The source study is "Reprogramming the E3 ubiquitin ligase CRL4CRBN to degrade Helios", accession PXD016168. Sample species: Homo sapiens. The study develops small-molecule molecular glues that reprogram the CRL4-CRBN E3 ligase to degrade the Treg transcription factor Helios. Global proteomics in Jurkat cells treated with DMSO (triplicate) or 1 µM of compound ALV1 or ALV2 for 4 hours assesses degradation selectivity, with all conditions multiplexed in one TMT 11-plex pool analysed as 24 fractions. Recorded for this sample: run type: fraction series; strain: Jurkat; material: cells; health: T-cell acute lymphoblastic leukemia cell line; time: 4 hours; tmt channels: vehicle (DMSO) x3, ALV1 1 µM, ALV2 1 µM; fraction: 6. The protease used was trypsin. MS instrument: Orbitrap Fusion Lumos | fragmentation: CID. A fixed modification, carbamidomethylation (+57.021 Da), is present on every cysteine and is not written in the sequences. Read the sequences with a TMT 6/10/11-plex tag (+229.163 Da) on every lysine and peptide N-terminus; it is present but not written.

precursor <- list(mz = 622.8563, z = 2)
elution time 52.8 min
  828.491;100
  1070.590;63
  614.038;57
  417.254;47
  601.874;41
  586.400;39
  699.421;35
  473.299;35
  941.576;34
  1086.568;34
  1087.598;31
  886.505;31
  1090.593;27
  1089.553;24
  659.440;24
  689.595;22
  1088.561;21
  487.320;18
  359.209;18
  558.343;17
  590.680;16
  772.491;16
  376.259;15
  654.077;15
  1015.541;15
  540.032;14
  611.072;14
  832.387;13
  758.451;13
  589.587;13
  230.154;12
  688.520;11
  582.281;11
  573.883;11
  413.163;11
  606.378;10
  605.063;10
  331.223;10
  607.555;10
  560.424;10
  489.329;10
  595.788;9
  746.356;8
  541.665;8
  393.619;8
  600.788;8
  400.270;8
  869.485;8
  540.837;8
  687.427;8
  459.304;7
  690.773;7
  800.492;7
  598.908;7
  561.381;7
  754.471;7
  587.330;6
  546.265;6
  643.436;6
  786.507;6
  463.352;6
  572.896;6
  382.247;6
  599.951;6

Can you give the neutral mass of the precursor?
1243.698 Da, which is the difference m/z − 1.00728 multiplied by 2.

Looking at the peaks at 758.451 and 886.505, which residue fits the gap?
Delta = 128.054; match: glutamine (Q) (residue mass 128.059).

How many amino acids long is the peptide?
Residue count: 8.

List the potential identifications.
EQVLELER (confidence 0.99)

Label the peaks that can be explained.
y3 = 417.254 | y6 = 758.451 | y7 = 886.505 | b1 = 359.209 | b4 = 699.421 | b5 = 828.491 | b6 = 941.576 | b7 = 1070.590 | y7-NH3 = 869.485 | a1 = 331.223 | a3 = 558.343

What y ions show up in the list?
y3, y6 and y7.

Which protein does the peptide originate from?
Caspase recruitment domain-containing protein 11 (CARD11, Q9BXL7), residues 264 to 271.